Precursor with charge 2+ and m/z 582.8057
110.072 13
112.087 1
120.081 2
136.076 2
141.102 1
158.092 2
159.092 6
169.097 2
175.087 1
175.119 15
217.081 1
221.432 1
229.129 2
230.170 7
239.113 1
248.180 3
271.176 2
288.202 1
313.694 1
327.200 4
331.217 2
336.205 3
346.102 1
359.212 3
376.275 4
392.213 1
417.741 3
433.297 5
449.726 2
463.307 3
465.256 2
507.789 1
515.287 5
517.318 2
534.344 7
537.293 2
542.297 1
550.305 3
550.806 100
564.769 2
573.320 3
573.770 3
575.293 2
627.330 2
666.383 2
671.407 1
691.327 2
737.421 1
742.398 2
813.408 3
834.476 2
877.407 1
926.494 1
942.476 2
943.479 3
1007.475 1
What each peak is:
- 175.119: y1 +R
- 288.202: y2 +L
- 359.212: b1 +[+229.1629]-E
- 691.327: b4 +AM[+15.9949]N
- 877.407: b5 +W
- 158.092: y1-NH3
- 271.176: y2-NH3
- 742.398: y6-CH4SO
- 627.330: b4-CH4SO
- 813.408: b5-CH4SO
- 926.494: b6-CH4SO
- 331.217: a1
- 550.806: precursor-CH4SO²⁺
- 112.087: Imm-R-NH3
- 159.092: Imm-W
- 230.170: cleaved tag
Candidates:
1. [+229.1629]-EAM[+15.9949]NWLR: 90%
Mods: a TMT 6/10/11-plex tag on the N-terminus and oxidation on M3
Chemical formula: C48[13C]4H82N13[15N]O14S
Theoretical neutral mass: 1163.5960 Da
Explained intensity: 59%
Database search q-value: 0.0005
Protein: DUF3536 domain-containing protein (DQK91_14060, A0A6P1ZH06)
Taxon: Oceanidesulfovibrio marinus

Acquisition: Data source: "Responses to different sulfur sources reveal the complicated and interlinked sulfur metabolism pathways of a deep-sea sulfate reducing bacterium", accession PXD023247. The sample was taken from Oceanidesulfovibrio marinus. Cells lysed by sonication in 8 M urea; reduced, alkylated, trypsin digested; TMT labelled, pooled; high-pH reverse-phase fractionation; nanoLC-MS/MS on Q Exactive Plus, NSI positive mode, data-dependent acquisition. Sample conditions: run type: fraction series; strain: CS1; material: cells. Protease: trypsin. How were the spectra acquired? On Q Exactive Plus, using HCD.